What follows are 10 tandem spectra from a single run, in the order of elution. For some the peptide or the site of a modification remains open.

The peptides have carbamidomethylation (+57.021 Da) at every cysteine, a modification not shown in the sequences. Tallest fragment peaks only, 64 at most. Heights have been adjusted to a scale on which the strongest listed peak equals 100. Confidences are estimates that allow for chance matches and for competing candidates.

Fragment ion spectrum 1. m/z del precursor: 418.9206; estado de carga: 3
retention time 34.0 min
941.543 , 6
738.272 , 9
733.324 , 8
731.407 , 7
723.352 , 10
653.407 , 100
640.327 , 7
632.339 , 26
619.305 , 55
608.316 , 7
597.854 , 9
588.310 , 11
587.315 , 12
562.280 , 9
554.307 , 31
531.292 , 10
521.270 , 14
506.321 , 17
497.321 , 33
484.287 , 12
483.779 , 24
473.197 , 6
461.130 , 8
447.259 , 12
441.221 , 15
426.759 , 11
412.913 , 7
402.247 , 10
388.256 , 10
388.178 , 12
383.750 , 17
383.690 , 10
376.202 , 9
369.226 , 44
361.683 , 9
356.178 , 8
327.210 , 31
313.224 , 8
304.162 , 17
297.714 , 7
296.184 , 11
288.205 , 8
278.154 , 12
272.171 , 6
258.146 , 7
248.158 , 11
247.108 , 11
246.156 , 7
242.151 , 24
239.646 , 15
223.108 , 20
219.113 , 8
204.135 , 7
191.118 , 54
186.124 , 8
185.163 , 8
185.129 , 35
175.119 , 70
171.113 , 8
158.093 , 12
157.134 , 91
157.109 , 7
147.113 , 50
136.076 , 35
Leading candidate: RRPLVTENIR at M+1, 99%
Ion assignments:
y1	175.119
y2	288.205
y3	402.247
y4	531.292
y5	632.339
y6	731.407
y8	941.543
b2++	157.109
b7++	426.759
b8++	483.779
y1-NH3	158.093
b2-NH3	296.184
b4-NH3	506.321
parent-NH3+++	412.913

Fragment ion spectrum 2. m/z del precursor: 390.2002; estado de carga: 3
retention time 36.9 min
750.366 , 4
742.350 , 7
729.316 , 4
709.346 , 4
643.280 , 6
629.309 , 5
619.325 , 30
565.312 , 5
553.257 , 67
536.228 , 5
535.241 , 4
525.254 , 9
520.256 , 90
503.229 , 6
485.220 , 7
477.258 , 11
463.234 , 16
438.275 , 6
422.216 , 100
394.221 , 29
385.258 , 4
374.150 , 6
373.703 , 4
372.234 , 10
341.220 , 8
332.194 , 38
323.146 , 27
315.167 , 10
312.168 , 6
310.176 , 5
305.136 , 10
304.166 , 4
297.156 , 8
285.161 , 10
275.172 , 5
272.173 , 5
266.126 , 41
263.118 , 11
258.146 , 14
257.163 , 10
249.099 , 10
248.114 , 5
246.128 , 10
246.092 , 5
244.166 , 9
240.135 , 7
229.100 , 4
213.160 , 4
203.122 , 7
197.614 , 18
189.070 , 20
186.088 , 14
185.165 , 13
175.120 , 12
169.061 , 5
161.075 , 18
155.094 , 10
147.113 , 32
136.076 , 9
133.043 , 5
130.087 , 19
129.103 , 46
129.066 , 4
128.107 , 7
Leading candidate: CIFHGNPPPK at M+2, 75%
Ion assignments:
y1	147.113
y2	244.166
y3	341.220
y4	438.275
y7++	373.703
b6	729.316
y1-H2O	129.103
y1-NH3	130.087
a1	133.043
a2	246.128

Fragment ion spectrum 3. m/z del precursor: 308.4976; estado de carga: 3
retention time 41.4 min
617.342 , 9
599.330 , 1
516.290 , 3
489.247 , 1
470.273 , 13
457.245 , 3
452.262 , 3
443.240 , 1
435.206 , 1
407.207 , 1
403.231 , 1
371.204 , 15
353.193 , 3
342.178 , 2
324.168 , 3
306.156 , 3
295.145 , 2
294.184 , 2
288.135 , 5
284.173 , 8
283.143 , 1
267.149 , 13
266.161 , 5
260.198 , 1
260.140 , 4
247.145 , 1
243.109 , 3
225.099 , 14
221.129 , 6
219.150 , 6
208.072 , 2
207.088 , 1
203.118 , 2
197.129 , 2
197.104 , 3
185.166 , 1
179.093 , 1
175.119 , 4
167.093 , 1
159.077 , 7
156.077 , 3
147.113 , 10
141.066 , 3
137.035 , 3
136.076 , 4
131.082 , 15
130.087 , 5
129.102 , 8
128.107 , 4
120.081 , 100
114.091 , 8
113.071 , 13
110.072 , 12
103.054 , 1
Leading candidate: GTFFVSHK at M+1, 99%
Ion assignments:
y1	147.113
y2	284.173
y3	371.204
y4	470.273
y5	617.342
b2	159.077
y1-H2O	129.102
y1-NH3	130.087
y2-H2O	266.161
y2-NH3	267.149
y3-H2O	353.193
y4-H2O	452.262
y5-H2O	599.330
b2-H2O	141.066
b3-H2O	288.135
b4-H2O	435.206
a2	131.082
internal-SH-CO	197.104
internal-SH-H2O	207.088
internal-FV-CO	219.150
internal-SH	225.099
internal-FV	247.145
internal-FF	295.145
internal-VSH-H2O	306.156
internal-VSH	324.168
H immonium	110.072
F immonium	120.081

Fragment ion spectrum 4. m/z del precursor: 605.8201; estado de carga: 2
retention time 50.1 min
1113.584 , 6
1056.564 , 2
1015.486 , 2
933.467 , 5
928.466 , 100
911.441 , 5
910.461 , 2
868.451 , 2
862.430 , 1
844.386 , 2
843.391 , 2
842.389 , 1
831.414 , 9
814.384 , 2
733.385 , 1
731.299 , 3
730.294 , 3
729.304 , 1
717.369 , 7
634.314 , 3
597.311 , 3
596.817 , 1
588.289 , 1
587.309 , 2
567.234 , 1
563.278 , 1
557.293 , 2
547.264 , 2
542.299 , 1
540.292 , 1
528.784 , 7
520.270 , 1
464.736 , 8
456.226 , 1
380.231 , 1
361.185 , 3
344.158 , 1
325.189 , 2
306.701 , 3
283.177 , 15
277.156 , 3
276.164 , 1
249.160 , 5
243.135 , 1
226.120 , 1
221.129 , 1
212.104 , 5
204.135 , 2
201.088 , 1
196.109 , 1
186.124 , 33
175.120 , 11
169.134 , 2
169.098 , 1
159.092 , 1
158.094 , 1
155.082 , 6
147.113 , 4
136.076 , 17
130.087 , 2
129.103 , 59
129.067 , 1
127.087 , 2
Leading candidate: PGKPNLGWGER, 99%
Ion assignments:
y1	175.120
y3	361.185
y4	547.264
y6	717.369
y7	831.414
y8	928.466
y8++	464.736
y9	1056.564
y9++	528.784
y10	1113.584
y10++	557.293
b2	155.082
b3	283.177
b4	380.231
y1-NH3	158.094
y3-NH3	344.158
y7-NH3	814.384
y8-H2O	910.461
y8-NH3	911.441
y8-NH3++	456.226
y9-NH3++	520.270
a2	127.087
parent-H2O++	596.817
parent-NH3++	597.311
internal-GK	186.124
internal-PN	212.104
internal-PNL	325.189
W immonium	159.092

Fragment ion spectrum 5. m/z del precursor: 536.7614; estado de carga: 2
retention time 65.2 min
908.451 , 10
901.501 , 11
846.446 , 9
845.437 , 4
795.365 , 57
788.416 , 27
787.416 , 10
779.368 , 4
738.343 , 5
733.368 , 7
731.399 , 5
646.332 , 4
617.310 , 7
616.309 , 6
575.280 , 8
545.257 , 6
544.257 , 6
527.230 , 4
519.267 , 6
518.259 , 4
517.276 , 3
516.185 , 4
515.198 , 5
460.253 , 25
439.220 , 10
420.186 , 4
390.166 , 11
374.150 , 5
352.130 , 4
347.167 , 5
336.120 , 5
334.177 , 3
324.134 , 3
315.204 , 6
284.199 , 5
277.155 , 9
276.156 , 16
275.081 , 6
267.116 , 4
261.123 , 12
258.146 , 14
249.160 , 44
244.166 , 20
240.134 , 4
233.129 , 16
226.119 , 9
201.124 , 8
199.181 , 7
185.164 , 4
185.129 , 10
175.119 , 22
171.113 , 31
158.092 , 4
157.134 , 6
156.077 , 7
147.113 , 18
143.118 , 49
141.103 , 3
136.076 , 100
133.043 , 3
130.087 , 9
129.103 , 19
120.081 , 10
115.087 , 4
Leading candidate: YLGYDIGDR at M+1, 99%
Ion assignments:
y1	175.119
y3	347.167
y4	460.253
y5	575.280
y6	738.343
y7	795.365
y8	908.451
b2	277.155
b3	334.177
y1-NH3	158.092
a2	249.160
internal-GYD	336.120
Y immonium	136.076

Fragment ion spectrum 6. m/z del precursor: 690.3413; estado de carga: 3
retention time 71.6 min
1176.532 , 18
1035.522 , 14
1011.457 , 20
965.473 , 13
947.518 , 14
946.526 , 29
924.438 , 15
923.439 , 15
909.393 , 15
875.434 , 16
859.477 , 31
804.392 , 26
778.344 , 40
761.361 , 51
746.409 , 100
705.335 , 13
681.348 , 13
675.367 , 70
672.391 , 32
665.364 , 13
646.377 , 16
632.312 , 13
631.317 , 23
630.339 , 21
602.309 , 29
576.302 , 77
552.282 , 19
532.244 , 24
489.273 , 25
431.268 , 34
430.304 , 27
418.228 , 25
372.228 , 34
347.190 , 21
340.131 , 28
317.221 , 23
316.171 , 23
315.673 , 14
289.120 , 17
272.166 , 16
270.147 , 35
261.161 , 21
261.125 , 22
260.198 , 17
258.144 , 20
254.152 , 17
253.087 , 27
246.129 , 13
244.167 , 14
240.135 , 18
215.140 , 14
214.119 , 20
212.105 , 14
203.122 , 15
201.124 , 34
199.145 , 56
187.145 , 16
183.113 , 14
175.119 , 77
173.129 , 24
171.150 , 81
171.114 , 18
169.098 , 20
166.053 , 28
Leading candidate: VVYGGGAAEASCSLAVSAAAEK at M+1, 99%
Ion assignments:
y3	347.190
y4	418.228
y5	489.273
y6	576.302
y7	675.367
y8	746.409
y9	859.477
y10	946.526
b2	199.145
b9	804.392
b10	875.434
y2-H2O	258.144
a2	171.150
internal-AAA	214.119

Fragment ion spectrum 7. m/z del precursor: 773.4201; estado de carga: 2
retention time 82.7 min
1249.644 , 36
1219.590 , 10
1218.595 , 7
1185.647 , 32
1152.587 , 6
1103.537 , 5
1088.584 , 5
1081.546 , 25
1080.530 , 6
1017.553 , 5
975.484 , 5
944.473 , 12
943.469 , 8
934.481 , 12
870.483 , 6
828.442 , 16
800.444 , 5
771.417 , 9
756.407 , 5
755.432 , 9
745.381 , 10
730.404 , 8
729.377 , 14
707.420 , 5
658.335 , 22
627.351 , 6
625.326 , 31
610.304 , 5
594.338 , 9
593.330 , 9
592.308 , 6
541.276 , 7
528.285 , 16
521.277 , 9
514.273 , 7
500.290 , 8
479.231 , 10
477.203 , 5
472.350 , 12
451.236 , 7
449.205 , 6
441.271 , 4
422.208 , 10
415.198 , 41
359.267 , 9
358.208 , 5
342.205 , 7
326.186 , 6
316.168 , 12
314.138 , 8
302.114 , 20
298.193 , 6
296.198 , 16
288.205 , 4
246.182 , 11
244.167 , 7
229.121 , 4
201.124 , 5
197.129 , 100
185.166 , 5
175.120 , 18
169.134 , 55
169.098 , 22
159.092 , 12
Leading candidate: VPVPAFYIHVM(ox)QK at M+1, 99%
Ion assignments:
y3	422.208
y4	521.277
y5	658.335
y6	771.417
y7	934.481
y8	1081.546
y8++	541.276
y9	1152.587
y10	1249.644
y10++	625.326
b2	197.129
b3	296.198
y3-CH4SO	358.208
y5-CH4SO	594.338
y6-CH4SO	707.420
y7-CH4SO	870.483
y8-CH4SO	1017.553
y9-CH4SO	1088.584
y10-CH4SO	1185.647
y10-CH4SO++	593.330
b7-H2O	756.407
a2	169.134
internal-PA	169.098
internal-PAF	316.168
internal-PAFY	479.231
internal-PAFYIH	729.377

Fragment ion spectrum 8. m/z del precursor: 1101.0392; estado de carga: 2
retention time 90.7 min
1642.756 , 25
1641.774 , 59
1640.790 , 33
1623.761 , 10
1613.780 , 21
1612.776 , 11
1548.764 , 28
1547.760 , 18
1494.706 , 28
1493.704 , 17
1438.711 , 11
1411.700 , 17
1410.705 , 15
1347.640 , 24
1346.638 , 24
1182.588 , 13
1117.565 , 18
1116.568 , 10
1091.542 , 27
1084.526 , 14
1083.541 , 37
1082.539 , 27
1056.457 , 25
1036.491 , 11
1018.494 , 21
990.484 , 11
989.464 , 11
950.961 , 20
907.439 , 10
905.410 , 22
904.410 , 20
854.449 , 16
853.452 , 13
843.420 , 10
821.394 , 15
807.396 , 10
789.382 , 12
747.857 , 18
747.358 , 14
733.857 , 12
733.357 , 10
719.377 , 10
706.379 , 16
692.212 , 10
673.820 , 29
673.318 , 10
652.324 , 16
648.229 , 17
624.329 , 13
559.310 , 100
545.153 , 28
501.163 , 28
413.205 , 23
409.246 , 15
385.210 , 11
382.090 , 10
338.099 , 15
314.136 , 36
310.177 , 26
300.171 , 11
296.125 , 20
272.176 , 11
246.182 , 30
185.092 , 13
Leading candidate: LWSAGHHDIVN(deam)DFFPSEVK at M+2, 90%
Ion assignments:
y2	246.182
y5	559.310
y6	706.379
y7	853.452
y10	1182.588
y12	1410.705
y13	1547.760
b2	300.171
b6	652.324
b7	789.382
b8	904.410
b10	1116.568
b12	1346.638
b12++	673.820
b13	1493.704
b13++	747.358
b14	1640.790
b14-NH3	1623.761
a2	272.176
a6	624.329
a14	1612.776
parent-NH3++	1091.542
internal-PSE-H2O	296.125
internal-PSE	314.136
internal-PSEV	413.205
b13++ 13C	747.857
y7 13C	854.449
b8 13C	905.410
b10 13C	1117.565
b12 13C	1347.640
y12 13C	1411.700
b13 13C	1494.706
y13 13C	1548.764
a14 13C	1613.780

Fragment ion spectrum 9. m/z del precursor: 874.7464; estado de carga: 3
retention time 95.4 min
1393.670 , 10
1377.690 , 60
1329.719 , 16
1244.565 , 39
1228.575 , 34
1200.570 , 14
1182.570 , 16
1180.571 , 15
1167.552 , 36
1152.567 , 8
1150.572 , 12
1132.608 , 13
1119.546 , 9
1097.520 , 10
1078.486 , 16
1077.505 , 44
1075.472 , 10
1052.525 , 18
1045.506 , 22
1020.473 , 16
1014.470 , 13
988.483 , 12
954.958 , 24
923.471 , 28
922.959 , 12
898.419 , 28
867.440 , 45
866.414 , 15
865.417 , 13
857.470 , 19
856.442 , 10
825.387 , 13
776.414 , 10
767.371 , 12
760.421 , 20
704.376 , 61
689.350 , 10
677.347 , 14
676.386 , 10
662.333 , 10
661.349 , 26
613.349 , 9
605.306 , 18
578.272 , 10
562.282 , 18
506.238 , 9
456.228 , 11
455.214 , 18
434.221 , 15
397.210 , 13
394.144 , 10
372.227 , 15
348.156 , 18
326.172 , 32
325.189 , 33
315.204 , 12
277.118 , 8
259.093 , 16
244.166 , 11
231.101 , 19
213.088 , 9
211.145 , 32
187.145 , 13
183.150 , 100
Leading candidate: RGYEVVYM(ox)TEPIDEYVVQQMR at M+1, 90%
Ion assignments:
y3	434.221
y4	562.282
y5	661.349
y6	760.421
y7	923.471
y8	1052.525
y9	1167.552
y11	1377.690
y11++	689.350
b4	506.238
b5	605.306
b6	704.376
b7	867.440
b8	1014.470
b10	1244.565
b9-H2O	1097.520
b10-CH4SO	1180.571
internal-PID	326.172
internal-EPID	455.214

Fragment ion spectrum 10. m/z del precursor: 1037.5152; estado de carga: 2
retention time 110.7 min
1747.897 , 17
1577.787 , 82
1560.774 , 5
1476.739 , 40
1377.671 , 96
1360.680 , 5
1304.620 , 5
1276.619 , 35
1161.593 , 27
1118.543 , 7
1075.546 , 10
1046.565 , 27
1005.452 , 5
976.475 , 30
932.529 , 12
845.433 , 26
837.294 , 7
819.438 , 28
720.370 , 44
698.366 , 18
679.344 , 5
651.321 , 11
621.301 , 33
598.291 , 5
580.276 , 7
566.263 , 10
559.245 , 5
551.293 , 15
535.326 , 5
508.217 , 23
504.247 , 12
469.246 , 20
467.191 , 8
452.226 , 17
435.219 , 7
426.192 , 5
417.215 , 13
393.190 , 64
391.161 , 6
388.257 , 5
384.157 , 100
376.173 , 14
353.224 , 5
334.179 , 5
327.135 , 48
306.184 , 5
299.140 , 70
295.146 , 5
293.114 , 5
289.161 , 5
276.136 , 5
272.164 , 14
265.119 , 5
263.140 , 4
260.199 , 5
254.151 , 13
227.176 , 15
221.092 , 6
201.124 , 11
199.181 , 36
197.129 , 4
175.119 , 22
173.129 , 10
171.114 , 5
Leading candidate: YYGITVTDDNLVVIDW(diox)R, 90%
Ion assignments:
y1	175.119
y2	393.190
y3	508.217
y4	621.301
y5	720.370
y6	819.438
y7	932.529
y8	1046.565
y9	1161.593
y10	1276.619
y11	1377.671
y12	1476.739
y13	1577.787
y15	1747.897
b2	327.135
b3	384.157
b5	598.291
b5-H2O	580.276
b6-H2O	679.344
a2	299.140
internal-GI	171.114
internal-TV-CO	173.129
internal-TV	201.124
internal-YG	221.092
internal-GIT-H2O	254.151
internal-GIT	272.164
internal-YGI	334.179

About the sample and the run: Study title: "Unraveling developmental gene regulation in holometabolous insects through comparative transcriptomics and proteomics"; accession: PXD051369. The sample derives from Bombyx mori. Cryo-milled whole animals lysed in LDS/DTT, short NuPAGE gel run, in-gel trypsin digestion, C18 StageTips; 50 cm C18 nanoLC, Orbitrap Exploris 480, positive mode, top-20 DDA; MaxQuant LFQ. Sample details: material: whole animal; time: pupa, day 3 post-pupation; stage: pupa. The digest was prepared with trypsin. Which instrument and fragmentation? Orbitrap Exploris 480 and HCD.